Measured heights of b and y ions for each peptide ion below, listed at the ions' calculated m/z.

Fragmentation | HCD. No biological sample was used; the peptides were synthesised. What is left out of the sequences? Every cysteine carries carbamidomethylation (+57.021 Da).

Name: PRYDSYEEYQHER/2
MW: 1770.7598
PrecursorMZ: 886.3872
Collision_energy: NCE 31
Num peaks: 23
175.119 60 y1
254.161 30 b2
304.162 9 y2
441.220 11 y3
532.251 100 b4
569.279 5 y4
602.251 5 b9++
732.342 32 y5
734.810 9 b11++
799.331 13 b12++
837.861 13 y12++
861.385 29 y6
911.389 28 b7
990.428 12 y7
1040.432 23 b8
1153.491 7 y8
1203.495 6 b9
1240.523 77 y9
1331.554 18 b10
1355.550 16 y10
1468.613 5 b11
1518.613 43 y11
1597.655 29 b12

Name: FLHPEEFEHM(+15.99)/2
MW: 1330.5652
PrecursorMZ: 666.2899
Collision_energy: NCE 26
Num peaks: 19
166.053 8 y1
261.160 3 b2
303.112 14 y2
398.219 99 b3
432.155 2 y3
467.684 6 y7++
536.214 88 y8++
579.223 4 y4
583.767 17 b9++
592.756 7 y9++
624.314 1 b5
708.266 3 y5
753.357 3 b6
837.308 4 y6
900.425 2 b7
934.361 100 y7
1029.468 14 b8
1071.420 6 y8
1166.526 5 b9

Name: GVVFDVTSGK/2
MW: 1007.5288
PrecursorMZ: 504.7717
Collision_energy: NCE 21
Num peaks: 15
157.097 36 b2
204.134 2 y2
256.166 38 b3
291.166 5 y3
377.193 2 y7++
392.214 7 y4
403.234 4 b4
426.727 78 y8++
491.282 7 y5
518.261 2 b5
606.309 38 y6
617.329 2 b6
718.377 1 b7
753.378 100 y7
852.446 65 y8

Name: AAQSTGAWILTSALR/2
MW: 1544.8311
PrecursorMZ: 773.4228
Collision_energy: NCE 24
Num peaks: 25
143.081 14 b2
175.119 9 y1
271.140 32 b3
288.203 8 y2
358.172 16 b4
359.240 11 y3
446.272 27 y4
459.220 14 b5
516.241 7 b6
547.320 45 y5
587.278 22 b7
638.356 3 y12++
660.404 68 y6
702.386 28 y13++
737.904 3 y14++
773.488 70 y7
886.442 15 b9
959.567 78 y8
999.526 7 b10
1030.604 29 y9
1087.626 100 y10
1100.573 5 b11
1188.674 39 y11
1275.706 57 y12
1403.764 3 y13

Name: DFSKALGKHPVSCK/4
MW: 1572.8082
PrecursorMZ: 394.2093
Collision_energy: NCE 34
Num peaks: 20
147.113 28 y1
263.103 11 b2
295.652 100 y5++
307.143 22 y2
342.524 2 y9+++
364.181 28 y6++
394.175 65 y3
408.901 11 y11+++
428.229 4 y7++
437.912 35 y12+++
456.740 33 y8++
486.934 9 y13+++
493.244 24 y4
513.282 24 y9++
548.800 52 y10++
590.297 70 y5
612.848 4 y11++
656.364 4 y12++
727.356 13 y6
912.472 6 y8

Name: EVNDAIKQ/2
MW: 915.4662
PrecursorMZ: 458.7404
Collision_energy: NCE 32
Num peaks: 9
147.076 41 y1
229.118 10 b2
275.171 100 y2
388.255 21 y3
459.293 21 y4
529.225 3 b5
574.320 20 y5
688.362 37 y6
787.431 2 y7